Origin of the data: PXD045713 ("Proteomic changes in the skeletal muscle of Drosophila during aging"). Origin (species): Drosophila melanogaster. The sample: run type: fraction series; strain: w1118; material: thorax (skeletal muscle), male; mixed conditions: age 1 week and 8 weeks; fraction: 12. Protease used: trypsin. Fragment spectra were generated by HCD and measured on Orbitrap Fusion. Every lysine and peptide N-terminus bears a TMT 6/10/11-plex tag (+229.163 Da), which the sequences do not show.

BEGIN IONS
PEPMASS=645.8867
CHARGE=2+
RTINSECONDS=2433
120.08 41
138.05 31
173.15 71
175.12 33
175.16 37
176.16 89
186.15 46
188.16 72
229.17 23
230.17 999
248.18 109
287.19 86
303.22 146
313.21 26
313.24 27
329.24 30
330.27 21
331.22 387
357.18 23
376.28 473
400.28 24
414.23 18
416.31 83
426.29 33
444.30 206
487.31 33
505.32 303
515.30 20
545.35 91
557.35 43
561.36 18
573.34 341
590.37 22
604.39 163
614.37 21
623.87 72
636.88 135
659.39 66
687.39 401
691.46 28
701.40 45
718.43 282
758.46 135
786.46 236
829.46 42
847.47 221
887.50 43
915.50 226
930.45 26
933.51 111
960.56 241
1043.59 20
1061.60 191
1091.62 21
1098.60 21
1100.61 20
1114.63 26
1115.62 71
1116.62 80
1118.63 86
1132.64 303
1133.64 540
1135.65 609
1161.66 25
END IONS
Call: TLENVEK
Assignment confidence: 0.99
Alternative assignments: -
Modified residues: only the fixed ones; Chemical formula: C51[13C]8H101N11[15N]2O18; Matched intensity: 63%; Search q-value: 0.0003; Protein match: TBC1 domain family member 30 (blobby, A0A0B4LH08); Species: Drosophila melanogaster; Neutral mass: 1289.759 Da; Residues the ladder does not order: none
What each peak is: 230.17 = intact tag | 376.28 = y1 | 687.39 = b4 | 331.22 = b1 | 573.34 = b3 | 505.32 = y2 | 718.43 = y4 | 960.56 = y6 | 786.46 = b5 | 915.50 = b6 | 847.47 = y5 | 444.30 = b2 | 604.39 = y3 | 303.22 = a1 | 636.88 = parent-18^2+ | 758.46 = a5 | 545.35 = a3 | 416.31 = a2 | 659.39 = a4 | 701.40 = y4-17 | 887.50 = a6 | 829.46 = y5-18 | 487.31 = y2-18 | 426.29 = b2-18 | 357.18 = int. LEN